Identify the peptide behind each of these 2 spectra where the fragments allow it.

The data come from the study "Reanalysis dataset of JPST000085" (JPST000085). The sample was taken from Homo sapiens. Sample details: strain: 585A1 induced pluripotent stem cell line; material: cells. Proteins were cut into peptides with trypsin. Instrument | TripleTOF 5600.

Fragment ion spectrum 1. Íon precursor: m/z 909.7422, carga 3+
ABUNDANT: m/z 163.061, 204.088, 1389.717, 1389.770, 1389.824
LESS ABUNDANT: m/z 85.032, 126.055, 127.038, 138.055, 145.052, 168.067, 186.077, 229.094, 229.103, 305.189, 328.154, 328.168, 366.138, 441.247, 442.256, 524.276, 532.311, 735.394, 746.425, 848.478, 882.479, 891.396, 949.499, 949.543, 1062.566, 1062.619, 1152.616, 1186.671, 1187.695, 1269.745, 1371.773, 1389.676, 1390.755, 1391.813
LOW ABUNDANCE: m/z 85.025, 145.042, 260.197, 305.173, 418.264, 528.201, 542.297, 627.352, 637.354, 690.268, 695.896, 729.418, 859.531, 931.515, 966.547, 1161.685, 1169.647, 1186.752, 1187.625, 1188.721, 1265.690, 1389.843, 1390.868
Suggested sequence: no reliable match
Measured neutral mass: 2726.205 Da

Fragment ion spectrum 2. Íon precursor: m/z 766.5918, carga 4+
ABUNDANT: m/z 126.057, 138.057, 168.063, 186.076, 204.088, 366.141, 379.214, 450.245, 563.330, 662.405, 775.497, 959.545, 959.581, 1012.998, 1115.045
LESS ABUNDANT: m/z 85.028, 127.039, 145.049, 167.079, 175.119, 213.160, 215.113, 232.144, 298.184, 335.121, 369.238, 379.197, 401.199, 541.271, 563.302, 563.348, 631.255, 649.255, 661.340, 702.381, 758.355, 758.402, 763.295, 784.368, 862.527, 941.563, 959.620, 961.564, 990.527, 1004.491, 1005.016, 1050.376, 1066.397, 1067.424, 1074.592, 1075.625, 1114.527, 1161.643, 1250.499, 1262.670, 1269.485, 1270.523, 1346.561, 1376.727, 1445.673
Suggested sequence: SSC(+57.02)GKENTSDPSLVIAFGR, glycosylated (about 1038 Da of glycan, composition uncertain) (fairly confident)
Measured neutral mass: 3062.338 Da
Interpreted peaks: HexNAc fragment oxonium (138.057), HexNAc-2H2O oxonium (168.063), y1 (175.119), HexNAc-H2O oxonium (186.076), HexNAc oxonium (204.088), internal LV (213.160), y2-NH3 (215.113), y2 (232.144), HexHexNAc oxonium (366.141), y3 (379.214), y4 (450.245), y5 (563.330), b6-H2O (631.255), b6 (649.255), y6 (662.405), b7 (763.295), y7 (775.497), y8 (862.527), y9-H2O (941.563), y9 (959.581), Y0++ (1012.998), b10 (1066.397), y10 (1074.592), Y1++ (1114.527), y11 (1161.643), b12 (1250.499), y12 (1262.670), b13-NH3 (1346.561), y13 (1376.727)